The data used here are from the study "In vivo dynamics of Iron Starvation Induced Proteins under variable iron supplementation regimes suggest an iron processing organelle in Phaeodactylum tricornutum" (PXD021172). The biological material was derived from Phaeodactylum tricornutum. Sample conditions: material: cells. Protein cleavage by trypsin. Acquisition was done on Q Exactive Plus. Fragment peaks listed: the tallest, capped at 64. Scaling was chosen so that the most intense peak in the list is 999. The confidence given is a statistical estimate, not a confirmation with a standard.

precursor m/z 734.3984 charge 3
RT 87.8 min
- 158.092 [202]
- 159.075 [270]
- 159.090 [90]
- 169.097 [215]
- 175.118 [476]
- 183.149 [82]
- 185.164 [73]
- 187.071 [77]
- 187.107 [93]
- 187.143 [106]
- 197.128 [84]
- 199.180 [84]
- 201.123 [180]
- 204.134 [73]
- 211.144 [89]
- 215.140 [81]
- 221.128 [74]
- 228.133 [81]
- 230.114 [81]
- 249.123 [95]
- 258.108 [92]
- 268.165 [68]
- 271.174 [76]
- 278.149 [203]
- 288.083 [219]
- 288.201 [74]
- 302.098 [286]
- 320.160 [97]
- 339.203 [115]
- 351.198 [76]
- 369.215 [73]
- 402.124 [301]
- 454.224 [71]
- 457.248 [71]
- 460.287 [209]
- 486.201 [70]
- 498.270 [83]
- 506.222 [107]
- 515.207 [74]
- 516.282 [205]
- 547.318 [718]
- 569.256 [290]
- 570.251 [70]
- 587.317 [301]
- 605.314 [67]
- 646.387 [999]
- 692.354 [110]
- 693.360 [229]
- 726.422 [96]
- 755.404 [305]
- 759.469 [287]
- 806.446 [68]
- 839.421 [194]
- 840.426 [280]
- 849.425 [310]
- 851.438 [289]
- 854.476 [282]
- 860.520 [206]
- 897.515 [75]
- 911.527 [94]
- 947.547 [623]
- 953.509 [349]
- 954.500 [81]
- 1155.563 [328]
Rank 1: APTVFAPAVADDVSTLVSTALR 0.98
Modifications: none | Elemental formula: C98H161N25O32 | Calculated mass: 2200.1739 Da | Precursor mass error: -0.3 ppm | Explained intensity: 62% | Bonds covered: 15 of 21 | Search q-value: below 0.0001 | From protein: Uncharacterized protein (PTTT1_LOCUS10988, A0A8J9X0D9) | Residues: 19-40 | Protein's organism: Phaeodactylum tricornutum | Residues whose order the peaks leave open: A1-P2, T3-V4, P7-A8, A10-D12, T19-A20
Fragment assignments:
| m/z | ion |
|---|---|
| 175.118 | y1 |
| 288.201 | y2 |
| 460.287 | y4 |
| 547.318 | y5 |
| 646.387 | y6 |
| 759.469 | y7 |
| 860.520 | y8 |
| 947.547 | y9 |
| 169.097 | b2 |
| 369.215 | b4 |
| 516.282 | b5 |
| 587.317 | b6 |
| 755.404 | b8 |
| 854.476 | b9 |
| 1155.563 | b12 |
| 158.092 | y1-NH3 |
| 271.174 | y2-NH3 |
| 351.198 | b4-H2O |
| 498.270 | b5-H2O |
| 159.075 | internal-AD-CO |
| 187.071 | internal-AD |
| 187.107 | internal-VS |
| 187.143 | internal-TL-CO |
| 197.128 | internal-TL-H2O |
| 201.123 | internal-TV |
| 215.140 | internal-TL |
| 268.165 | internal-PAV |
| 302.098 | internal-ADD |
| 339.203 | internal-APAV |
| 569.256 | internal-PAVADD |